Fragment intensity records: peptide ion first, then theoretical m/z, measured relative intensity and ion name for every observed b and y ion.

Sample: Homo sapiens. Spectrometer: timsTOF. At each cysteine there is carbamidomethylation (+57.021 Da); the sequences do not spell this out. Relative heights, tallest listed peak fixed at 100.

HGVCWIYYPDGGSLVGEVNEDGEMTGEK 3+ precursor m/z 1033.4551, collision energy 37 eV
> 333.177 / 100 y(3)
> 434.225 / 66 y(4)
> 565.265 / 91 y(5)
> 640.266 / 37 b(5)
> 697.791 / 88 y(13)^2
> 703.303 / 83 b(12)^2
> 746.819 / 36 b(13)^2
> 747.325 / 71 y(14)^2
> 753.350 / 50 b(6)
> 803.361 / 60 b(14)^2
> 852.896 / 55 b(15)^2
> 866.356 / 49 y(8)
> 881.406 / 49 b(16)^2
> 916.413 / 32 b(7)
> 995.399 / 52 y(9)
> 995.462 / 45 b(18)^2
> 1010.444 / 77 y(20)^2
> 1079.477 / 45 b(8)
> 1091.976 / 55 y(21)^2
> 1109.442 / 63 y(10)
> 1173.508 / 58 y(22)^2
> 1291.556 / 55 b(10)
> 1337.553 / 40 y(12)
> 1394.574 / 72 y(13)

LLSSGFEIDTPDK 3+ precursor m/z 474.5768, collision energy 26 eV
> 575.267 / 17 y(5)
> 598.278 / 38 y(11)^2
> 654.820 / 100 y(12)^2
> 734.372 / 31 b(7)

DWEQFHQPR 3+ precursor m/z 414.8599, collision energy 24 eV
> 269.148 / 34 y(4)^2
> 272.172 / 51 y(2)
> 342.682 / 78 y(5)^2
> 400.230 / 42 y(3)
> 406.712 / 43 y(6)^2
> 471.233 / 100 y(7)^2
> 537.289 / 47 y(4)
> 564.273 / 55 y(8)^2
> 684.358 / 60 y(5)
> 812.416 / 43 y(6)

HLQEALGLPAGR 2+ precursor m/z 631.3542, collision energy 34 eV
> 232.140 / 23 y(2)
> 251.150 / 55 b(2)
> 303.178 / 17 y(3)
> 379.209 / 41 b(3)
> 400.230 / 43 y(4)
> 508.251 / 23 b(4)
> 513.314 / 29 y(5)
> 570.336 / 36 y(6)
> 579.289 / 31 b(5)
> 683.420 / 39 y(7)
> 692.373 / 31 b(6)
> 749.394 / 15 b(7)
> 754.457 / 47 y(8)
> 862.478 / 12 b(8)
> 883.500 / 59 y(9)
> 959.531 / 13 b(9)
> 1011.558 / 100 y(10)
> 1124.642 / 8 y(11)

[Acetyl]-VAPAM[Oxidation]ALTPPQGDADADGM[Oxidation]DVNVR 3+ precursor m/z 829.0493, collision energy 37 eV
> 274.187 / 29 y(2)
> 739.812 / 100 y(14)^2
> 910.470 / 29 b(9)
> 1052.967 / 54 y(20)^2
> 1088.486 / 90 y(21)^2
> 1107.474 / 68 y(10)
> 1137.012 / 81 y(22)^2
> 1172.531 / 51 y(23)^2

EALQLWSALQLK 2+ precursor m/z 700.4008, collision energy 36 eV
> 201.087 / 12 b(2)
> 260.197 / 17 y(2)
> 314.171 / 21 b(3)
> 388.255 / 19 y(3)
> 442.230 / 19 b(4)
> 501.340 / 22 y(4)
> 555.314 / 17 b(5)
> 572.377 / 25 y(5)
> 659.409 / 40 y(6)
> 741.393 / 7 b(6)
> 828.425 / 8 b(7)
> 845.488 / 100 y(7)
> 899.462 / 11 b(8)
> 958.572 / 32 y(8)
> 1012.546 / 10 b(9)
> 1086.631 / 33 y(9)
> 1199.715 / 7 y(10)
> 1253.689 / 7 b(11)